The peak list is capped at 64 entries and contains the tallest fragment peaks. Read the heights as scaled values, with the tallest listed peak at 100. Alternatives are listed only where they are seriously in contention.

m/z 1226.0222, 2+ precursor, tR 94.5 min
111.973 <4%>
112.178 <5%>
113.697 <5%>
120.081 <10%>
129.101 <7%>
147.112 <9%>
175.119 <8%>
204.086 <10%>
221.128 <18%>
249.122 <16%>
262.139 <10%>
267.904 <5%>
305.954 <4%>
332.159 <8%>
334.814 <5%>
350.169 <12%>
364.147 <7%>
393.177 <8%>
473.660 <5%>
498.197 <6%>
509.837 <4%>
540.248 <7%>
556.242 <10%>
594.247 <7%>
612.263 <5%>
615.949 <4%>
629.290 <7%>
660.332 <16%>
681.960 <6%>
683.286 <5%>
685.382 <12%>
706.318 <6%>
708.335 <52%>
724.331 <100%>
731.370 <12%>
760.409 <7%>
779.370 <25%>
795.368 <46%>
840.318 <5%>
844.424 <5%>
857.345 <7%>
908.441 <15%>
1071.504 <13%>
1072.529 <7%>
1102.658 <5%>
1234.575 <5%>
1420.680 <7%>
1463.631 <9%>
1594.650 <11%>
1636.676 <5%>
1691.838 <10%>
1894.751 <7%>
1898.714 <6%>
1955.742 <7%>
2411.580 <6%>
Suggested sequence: TFTFDNMMNDYYIAPAFM[Oxidation]DK, 99%
Mods: oxidation on M18; Elemental formula: C111H155N23O34S3; Precursor error: +1.2 ppm; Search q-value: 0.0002; Residues the ladder does not order: T1-F2, F4-D5, N6-M7, N9-D10, Y12-I13, P15-A16, F17-M18
Identified fragments: 120.081 is immonium F; 129.101 is y1-H2O; 147.112 is y1; 221.128 is a2; 249.122 is b2; 262.139 is y2; 332.159 is b3-H2O; 350.169 is b3; 364.147 is int TFD; 556.242 is y4; 594.247 is b5-H2O; 612.263 is b5; 660.332 is y6-CH4SO; 706.318 is y6-H2O; 724.331 is y6; 731.370 is y7-CH4SO; 795.368 is y7; 840.318 is b7-NH3; 857.345 is b7; 1071.504 is y9; 1234.575 is y10; 1463.631 is y12

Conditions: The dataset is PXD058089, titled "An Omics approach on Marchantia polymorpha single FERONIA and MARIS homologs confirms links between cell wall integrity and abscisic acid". Sampled organism(s): Marchantia polymorpha. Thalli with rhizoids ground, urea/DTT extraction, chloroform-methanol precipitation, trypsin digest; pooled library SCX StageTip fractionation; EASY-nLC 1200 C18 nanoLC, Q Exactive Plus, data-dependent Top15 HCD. Sample details: run type: fraction series; material: thallus with rhizoids; pooled conditions: Tak-1, Tak-2, Mpfer-1, Mpmri-1; extract: strong cation exchange fractionation; fraction: SCX fraction 8. Proteins were proteolysed with trypsin. Fragment spectra were generated by HCD and measured on Q Exactive Plus.